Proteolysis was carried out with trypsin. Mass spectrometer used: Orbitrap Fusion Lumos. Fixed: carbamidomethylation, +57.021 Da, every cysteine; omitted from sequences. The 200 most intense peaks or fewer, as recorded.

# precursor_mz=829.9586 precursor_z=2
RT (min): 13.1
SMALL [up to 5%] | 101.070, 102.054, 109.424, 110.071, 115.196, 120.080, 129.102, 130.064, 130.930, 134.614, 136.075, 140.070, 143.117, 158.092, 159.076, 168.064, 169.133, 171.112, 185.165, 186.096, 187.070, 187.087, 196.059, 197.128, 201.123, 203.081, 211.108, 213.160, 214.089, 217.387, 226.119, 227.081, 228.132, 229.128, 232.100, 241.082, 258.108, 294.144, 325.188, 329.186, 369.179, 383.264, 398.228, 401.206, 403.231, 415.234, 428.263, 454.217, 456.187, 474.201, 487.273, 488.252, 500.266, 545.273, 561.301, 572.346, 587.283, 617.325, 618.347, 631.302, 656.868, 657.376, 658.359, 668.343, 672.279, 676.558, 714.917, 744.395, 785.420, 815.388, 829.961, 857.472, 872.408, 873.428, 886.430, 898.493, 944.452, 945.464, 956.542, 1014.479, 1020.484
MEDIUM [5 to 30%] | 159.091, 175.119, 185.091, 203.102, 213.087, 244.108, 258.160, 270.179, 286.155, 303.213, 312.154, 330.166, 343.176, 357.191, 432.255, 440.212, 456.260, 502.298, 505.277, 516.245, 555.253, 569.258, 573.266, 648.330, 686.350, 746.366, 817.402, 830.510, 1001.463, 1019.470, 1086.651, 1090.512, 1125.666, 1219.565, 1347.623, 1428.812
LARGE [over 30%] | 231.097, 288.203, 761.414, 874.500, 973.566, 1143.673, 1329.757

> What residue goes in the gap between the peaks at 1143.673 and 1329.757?
A residue mass of 186.079, that of tryptophan (W), matches the observed gap of 186.084.

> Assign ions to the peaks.
102.054 = immonium E; 143.117 = int. GL-CO; 158.092 = y1-NH3+; 159.091 = immonium W; 171.112 = int. GL; 175.119 = y1+; 185.165 = int. LV-CO; 201.123 = int. LS; 203.102 = a2+; 213.087 = b2-H2O+; 213.160 = int. LV; 214.089 = b2-H2O+ M+1; 231.097 = b2+; 232.100 = b2+ M+1; 244.108 = int. WG; 258.160 = int. VW-CO; 270.179 = int. GLV; 286.155 = int. VW; 303.213 = y2+; 312.154 = b3-H2O+; 330.166 = b3+; 343.176 = int. VWG; 357.191 = int. WGL; 383.264 = int. GLVL; 415.234 = y3-NH3+; 432.255 = y3+; 456.260 = int. VWGL; 488.252 = a4+; 516.245 = b4+; 545.273 = a5+; 555.253 = b5-H2O+; 561.301 = y4+; 573.266 = b5+; 631.302 = y5-NH3+; 648.330 = y5+; 656.868 = y11-NH3++; 658.359 = a6+; 668.343 = b6-H2O+; 686.350 = b6+; 714.917 = y12++; 744.395 = y6-NH3+; 761.414 = y6+; 785.420 = b7+; 829.961 = p++; 857.472 = y7-NH3+; 874.500 = y7+; 956.542 = y8-NH3+; 973.566 = y8+; 1086.651 = y9+; 1125.666 = y10-H2O+; 1143.673 = y10+; 1329.757 = y11+; 1428.812 = y12+

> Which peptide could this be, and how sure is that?
- TEVWGLVLLSEEKR 0.99

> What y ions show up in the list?
y1, y2, y3, y4, y5, y6, y7, y8, y9, y10, y11 and y12.

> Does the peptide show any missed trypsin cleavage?
1 skipped, after K13.